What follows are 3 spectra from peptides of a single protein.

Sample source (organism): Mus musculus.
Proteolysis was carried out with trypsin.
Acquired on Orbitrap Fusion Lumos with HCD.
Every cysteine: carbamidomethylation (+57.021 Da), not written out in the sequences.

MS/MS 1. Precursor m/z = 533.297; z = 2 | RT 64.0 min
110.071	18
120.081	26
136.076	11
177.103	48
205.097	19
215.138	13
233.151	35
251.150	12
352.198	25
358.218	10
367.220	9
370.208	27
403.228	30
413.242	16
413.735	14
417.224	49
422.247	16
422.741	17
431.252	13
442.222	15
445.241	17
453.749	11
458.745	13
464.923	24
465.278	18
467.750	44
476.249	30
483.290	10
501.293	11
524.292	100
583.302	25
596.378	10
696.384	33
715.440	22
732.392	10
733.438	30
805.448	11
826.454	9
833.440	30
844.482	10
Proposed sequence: GFQHLLHTL
Confidence in the match: 0.99
Fragment matches: [(524.29, "precursor-H2O^2"), (417.22, "b7^2"), (177.10, "a2"), (467.75, "b8^2"), (233.15, "y2"), (696.38, "b6"), (733.44, "y6"), (833.44, "b7"), (370.21, "y3"), (120.08, "immonium F"), (583.30, "b5"), (352.20, "y3-H2O"), (205.10, "b2"), (465.28, "y4-H2O"), (110.07, "immonium H"), (422.74, "y7-NH3^2"), (422.25, "y7-H2O^2"), (458.75, "b8-H2O^2"), (431.25, "y7^2"), (215.14, "y2-H2O"), (251.15, "int(HL)"), (501.29, "int(HLLH)"), (805.45, "a7"), (596.38, "y5"), (844.48, "y7-NH3"), (358.22, "y6-H2O^2"), (483.29, "y4"), (367.22, "y6^2")]

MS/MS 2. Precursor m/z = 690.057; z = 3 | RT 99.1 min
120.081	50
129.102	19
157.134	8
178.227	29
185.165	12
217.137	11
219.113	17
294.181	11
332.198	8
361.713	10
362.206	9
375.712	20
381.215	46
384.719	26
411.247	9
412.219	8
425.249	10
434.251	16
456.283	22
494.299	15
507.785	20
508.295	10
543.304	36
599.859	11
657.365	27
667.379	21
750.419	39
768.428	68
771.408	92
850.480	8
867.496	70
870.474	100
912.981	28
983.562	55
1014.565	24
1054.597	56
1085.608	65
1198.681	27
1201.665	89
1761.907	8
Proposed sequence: KVLDPNTVFALVNYISFK
Confidence in the match: 0.99
Fragment matches: [(870.47, "y7"), (771.41, "y6"), (1201.67, "y10"), (867.50, "b8"), (768.43, "b7"), (1085.61, "b10"), (1054.60, "y9"), (983.56, "y8"), (120.08, "immonium F"), (381.22, "y3"), (750.42, "b7-H2O"), (543.30, "b10^2"), (1198.68, "b11"), (657.37, "y5"), (384.72, "b7^2"), (1014.57, "b9"), (456.28, "b4"), (667.38, "b6"), (375.71, "b7-H2O^2"), (507.79, "b9^2"), (129.10, "y1-H2O"), (219.11, "int(FA)"), (434.25, "b8^2"), (494.30, "y4"), (294.18, "y2"), (425.25, "b8-H2O^2"), (412.22, "int(PNTV)"), (332.20, "int(FAL)")]

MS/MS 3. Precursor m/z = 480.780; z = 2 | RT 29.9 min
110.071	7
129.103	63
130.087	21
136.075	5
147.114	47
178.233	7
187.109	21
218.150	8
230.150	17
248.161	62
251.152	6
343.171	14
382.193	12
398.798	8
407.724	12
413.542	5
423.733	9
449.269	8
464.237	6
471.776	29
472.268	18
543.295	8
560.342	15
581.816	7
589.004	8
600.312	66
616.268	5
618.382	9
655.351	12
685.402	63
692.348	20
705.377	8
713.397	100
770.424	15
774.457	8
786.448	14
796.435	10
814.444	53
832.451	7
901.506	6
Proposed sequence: RADLSGITK
Confidence in the match: 0.99
Fragment matches: [(713.40, "b7"), (600.31, "b6"), (129.10, "y1-H2O"), (685.40, "a7"), (248.16, "y2"), (814.44, "b8"), (147.11, "y1"), (471.78, "precursor-H2O^2"), (130.09, "y1-NH3"), (472.27, "precursor-NH3^2"), (230.15, "y2-H2O"), (786.45, "y8-H2O"), (343.17, "b3"), (407.72, "b8^2"), (796.44, "b8-H2O"), (618.38, "y6"), (543.30, "b5")]

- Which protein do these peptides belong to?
  Alpha-1-antiproteinase (SERPINA1, P34955, Bos taurus).

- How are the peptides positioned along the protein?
  GFQHLLHTL (117-125), KVLDPNTVFALVNYISFK (196-213), RADLSGITK (337-345).

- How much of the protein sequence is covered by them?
  The peptides cover 36 of the 416 residues, i.e. 9%.